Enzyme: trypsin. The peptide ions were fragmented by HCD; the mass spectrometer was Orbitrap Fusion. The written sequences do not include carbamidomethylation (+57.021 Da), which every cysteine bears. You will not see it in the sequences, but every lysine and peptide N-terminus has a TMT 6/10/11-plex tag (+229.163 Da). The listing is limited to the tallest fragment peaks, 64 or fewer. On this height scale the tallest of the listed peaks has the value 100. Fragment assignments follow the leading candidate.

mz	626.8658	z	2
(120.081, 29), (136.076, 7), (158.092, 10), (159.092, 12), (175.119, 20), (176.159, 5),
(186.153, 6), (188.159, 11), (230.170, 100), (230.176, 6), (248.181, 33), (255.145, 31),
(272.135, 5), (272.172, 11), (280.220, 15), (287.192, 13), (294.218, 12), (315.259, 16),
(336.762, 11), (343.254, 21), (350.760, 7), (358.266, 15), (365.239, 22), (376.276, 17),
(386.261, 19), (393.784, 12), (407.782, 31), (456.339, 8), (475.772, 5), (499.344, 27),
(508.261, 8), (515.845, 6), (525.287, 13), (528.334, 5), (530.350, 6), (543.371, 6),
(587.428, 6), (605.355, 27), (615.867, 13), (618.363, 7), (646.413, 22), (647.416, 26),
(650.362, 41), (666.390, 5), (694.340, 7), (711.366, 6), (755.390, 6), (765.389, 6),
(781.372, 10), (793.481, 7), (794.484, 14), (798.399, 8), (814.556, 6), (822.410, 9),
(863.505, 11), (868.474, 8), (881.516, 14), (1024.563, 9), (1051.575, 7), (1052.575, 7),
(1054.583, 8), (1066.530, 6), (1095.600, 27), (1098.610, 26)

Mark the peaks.
y1: 175.12
y2: 272.17
b1: 287.19
b2: 386.26
b3: 499.34
b4: 646.41
b5: 793.48
y1-NH3: 158.09
y2-NH3: 255.15
a2: 358.27
imm F: 120.08
cleaved tag: 230.17

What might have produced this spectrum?
  GVLFFSTPR, 0.99